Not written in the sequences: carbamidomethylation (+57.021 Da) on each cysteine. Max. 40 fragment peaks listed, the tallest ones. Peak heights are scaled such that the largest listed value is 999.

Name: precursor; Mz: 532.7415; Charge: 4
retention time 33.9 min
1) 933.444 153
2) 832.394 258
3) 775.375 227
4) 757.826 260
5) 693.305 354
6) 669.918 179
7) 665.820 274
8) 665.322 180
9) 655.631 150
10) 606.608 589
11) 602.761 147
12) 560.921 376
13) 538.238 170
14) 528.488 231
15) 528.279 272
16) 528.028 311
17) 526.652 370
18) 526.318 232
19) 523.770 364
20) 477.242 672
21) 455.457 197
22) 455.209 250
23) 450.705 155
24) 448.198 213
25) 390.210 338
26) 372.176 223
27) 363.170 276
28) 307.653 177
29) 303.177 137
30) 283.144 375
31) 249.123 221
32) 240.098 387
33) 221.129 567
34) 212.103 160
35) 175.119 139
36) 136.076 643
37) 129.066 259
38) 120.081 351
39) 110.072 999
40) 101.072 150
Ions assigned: [(175.119, "y1 +R"), (303.177, "y3 +AG"), (390.210, "y4 +S"), (477.242, "y5 +S"), (307.653, "y6^2+ +H"), (372.176, "y7^2+ +E"), (560.921, "y14^3+"), (606.608, "y15^3+ +H"), (455.209, "y15^4+"), (655.631, "y16^3+ +F"), (448.198, "b3 +YFH"), (693.305, "b10^2+"), (757.826, "b11^2+ +E"), (363.170, "y7-H2O^2+"), (283.144, "a2"), (528.488, "precursor-NH3^4+"), (101.072, "int AG-CO"), (129.066, "int AG"), (110.072, "immonium H"), (120.081, "immonium F"), (136.076, "immonium Y"), (455.457, "y15^4+ iso1")]
Call: YFHHDRLDWDEHSSAGR, 0.99
Mods: none; Mass error: +2.9 ppm; Bonds covered: 9 of 16; From protein: Dual specificity protein kinase CLK1 (CLK1, P49759); Stretches of unproven order: H4-D10, A15-G16

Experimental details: The sample was sourced from Homo sapiens. Conditions of this sample: strain: U2OS; material: cells; method: Q Exactive HF. For digestion, trypsin was used. Ion dissociation was performed by HCD.